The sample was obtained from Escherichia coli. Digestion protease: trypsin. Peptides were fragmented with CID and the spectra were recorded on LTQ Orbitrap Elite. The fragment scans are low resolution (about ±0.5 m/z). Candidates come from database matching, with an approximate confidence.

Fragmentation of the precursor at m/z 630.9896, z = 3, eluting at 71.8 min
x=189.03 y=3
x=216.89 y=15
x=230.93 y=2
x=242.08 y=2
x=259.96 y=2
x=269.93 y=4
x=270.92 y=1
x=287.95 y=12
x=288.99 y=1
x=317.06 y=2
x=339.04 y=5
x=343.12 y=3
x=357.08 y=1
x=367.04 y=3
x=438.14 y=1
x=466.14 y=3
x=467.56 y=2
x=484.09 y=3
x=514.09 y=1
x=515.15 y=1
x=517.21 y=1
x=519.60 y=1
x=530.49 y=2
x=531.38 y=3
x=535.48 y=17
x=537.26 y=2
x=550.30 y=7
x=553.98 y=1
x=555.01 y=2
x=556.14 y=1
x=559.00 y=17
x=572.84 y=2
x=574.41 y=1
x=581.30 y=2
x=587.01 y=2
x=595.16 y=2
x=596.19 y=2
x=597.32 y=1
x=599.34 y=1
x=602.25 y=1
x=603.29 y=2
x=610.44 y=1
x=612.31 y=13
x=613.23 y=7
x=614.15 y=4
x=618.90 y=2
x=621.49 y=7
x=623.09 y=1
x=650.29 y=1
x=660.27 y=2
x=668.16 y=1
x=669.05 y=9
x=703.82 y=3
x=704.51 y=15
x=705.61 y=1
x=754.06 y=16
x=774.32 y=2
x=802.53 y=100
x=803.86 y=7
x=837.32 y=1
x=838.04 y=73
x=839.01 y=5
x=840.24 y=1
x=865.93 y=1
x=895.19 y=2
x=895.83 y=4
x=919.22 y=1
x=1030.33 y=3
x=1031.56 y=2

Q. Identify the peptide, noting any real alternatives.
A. TDAPVALYGNDKDVDAVK
Reliability: confident, 99%

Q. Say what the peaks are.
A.
mz,ion
189.03,a(2)
216.89,b(2)
269.93,b(3)-18
287.95,b(3)
367.04,b(4)-18
466.14,b(5)-18
484.09,b(5)
530.49,y(10)^2
535.48,y(15)^3
537.26,b(6)-18
550.30,b(11)-18^2
555.01,b(6)
559.00,y(16)^3 or b(11)^2
612.31,y(11)^2
669.05,y(12)^2
704.51,y(13)^2
754.06,y(14)^2
802.53,y(15)^2
838.04,y(16)^2

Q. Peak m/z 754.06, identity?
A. The peak at m/z 754.06 belongs to y(14)^2, i.e. the last 14 residues (VALYGNDKDVDAVK), charge 2+.

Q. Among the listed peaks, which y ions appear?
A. y10, y11, y12, y13, y14, y15 and y16.